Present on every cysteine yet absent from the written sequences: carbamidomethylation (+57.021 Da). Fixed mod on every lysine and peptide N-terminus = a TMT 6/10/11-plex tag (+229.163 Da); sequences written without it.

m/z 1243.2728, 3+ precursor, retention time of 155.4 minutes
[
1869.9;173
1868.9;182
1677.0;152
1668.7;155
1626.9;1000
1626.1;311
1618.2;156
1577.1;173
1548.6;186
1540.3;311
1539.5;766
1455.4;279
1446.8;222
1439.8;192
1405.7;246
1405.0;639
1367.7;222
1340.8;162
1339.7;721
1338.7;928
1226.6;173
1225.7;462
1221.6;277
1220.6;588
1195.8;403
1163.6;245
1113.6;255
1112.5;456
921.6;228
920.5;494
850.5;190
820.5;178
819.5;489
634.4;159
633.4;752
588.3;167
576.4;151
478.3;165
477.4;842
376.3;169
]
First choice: SGTIFDN(deam)FLITNDEAYAEEFGNETWGVTK
Confidence in the match: 0.95
Calculated monoisotopic mass: 3726.7983 Da; Error: -0.5 ppm; Share of listed intensity explained: 85%; Backbone bonds with an ion: 16 of 28; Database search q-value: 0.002; Protein: Calreticulin (CALR, P27797); Position in protein: 323-351; Species: Homo sapiens; Observed mass: 3726.797 Da
Assigned peaks:
* 376.3 = y1
* 477.4 = y2
* 478.3 = y2 13C
* 576.4 = y3
* 588.3 = b4
* 633.4 = y4
* 634.4 = y4 13C
* 819.5 = y5
* 820.5 = y5 13C
* 850.5 = b6
* 920.5 = y6
* 921.6 = y6 13C
* 1112.5 = b8
* 1113.6 = b8 13C
* 1163.6 = y8
* 1195.8 = y19^2
* 1220.6 = y9
* 1221.6 = y9 13C
* 1225.7 = b9
* 1226.6 = b9 13C
* 1338.7 = b10
* 1339.7 = b10 13C
* 1367.7 = y10
* 1405.0 = b23^2
* 1439.8 = b11
* 1455.4 = b24^2
* 1539.5 = b25-18^2
* 1548.6 = b25^2
* 1577.1 = b26^2
* 1626.1 = b27^2 or y12
* 1668.7 = b13 or y27-18^2
* 1677.0 = b28^2
* 1868.9 = b15
* 1869.9 = b15 13C

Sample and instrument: Species: Homo sapiens. Sample details: fraction: 5. Digestion of the proteins employed trypsin. For these measurements the instrument was Orbitrap Fusion Lumos and fragmentation was done by CID. The fragment scans are low resolution (about ±0.5 m/z).